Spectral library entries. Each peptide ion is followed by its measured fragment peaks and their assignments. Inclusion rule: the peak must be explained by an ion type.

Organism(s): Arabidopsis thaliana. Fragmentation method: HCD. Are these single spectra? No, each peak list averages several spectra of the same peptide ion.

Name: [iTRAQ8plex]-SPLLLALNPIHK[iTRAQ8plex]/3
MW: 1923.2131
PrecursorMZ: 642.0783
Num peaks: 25
110.071 69 imm(H)
157.133 10 internal LA-CO
183.149 33 internal PL-CO
185.128 8 internal LA
199.180 4 internal LL-CO
211.144 21 internal PL
227.175 7 internal LL
228.134 8 internal LN
294.690 52 y2^2
305.209 13 tag ion
324.228 16 internal PLL
325.186 6 internal LNP
348.203 5 internal PIH
392.241 66 b1
451.314 60 y1
461.297 4 a2
508.349 5 internal PLLLA
574.383 15 a3
588.373 47 y2
602.378 96 b3
687.466 14 a4
715.461 100 b4
798.510 14 y4
828.544 24 b5
899.583 20 b6
Assignment confidence: confident, 99%

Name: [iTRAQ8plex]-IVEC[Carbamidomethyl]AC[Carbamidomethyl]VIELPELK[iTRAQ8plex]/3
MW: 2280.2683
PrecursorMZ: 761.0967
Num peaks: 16
133.043 43 imm(C(cam))
199.107 25 internal PE-CO
215.139 14 internal IE-CO
227.102 36 internal PE
243.133 15 internal IE
305.208 18 tag ion
390.298 12 a1
418.292 100 b1
451.314 47 y1
517.360 60 b2
564.398 31 y2
646.403 57 b3
790.493 48 y4
806.434 30 b4
877.471 38 b5
1136.560 16 b7
Assignment confidence: confident, 99%